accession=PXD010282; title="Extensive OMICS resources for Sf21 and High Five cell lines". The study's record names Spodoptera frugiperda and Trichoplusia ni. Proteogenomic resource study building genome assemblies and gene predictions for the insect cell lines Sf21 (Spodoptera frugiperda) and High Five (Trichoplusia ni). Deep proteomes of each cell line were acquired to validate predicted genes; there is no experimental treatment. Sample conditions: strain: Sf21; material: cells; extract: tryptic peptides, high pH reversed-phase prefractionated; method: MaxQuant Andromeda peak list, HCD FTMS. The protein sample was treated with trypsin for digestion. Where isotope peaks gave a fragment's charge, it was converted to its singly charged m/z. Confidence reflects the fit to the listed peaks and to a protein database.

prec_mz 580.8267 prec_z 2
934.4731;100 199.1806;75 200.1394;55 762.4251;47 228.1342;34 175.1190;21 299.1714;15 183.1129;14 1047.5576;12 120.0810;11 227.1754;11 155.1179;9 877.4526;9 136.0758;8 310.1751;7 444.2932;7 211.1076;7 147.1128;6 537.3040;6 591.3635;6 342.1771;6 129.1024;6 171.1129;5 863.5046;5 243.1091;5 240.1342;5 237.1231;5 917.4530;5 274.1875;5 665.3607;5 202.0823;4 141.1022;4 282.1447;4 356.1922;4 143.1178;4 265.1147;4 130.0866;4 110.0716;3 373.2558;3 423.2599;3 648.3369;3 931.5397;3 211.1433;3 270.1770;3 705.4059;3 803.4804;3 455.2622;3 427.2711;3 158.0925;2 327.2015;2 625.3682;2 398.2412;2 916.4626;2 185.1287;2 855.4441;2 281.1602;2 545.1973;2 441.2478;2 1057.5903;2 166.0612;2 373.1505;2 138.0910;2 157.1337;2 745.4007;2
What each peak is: y1 = 175.1190; y2 = 274.1875; y3 = 373.2558; y4 = 444.2932; y5 = 591.3635; y6 = 705.4059; y7 = 762.4251; y8 = 877.4526; y9 = 934.4731; y10 = 1047.5576; b2 = 227.1754; y1-NH3 = 158.0925; y4-NH3 = 427.2711; y7-NH3 = 745.4007; y9-H2O = 916.4626; y9-NH3 = 917.4530; a2 = 199.1806; int(IG-CO) = 143.1178; int(IG) = 171.1129; imm(F) = 120.0810
ID: IIGDGNFAVVR [confident]
Chemical formula: C52H85N15O15 | Calculated monoisotopic mass: 1159.6350 Da | Error: +3.3 ppm | Intensity explained: 55% | Residues whose order the peaks leave open: none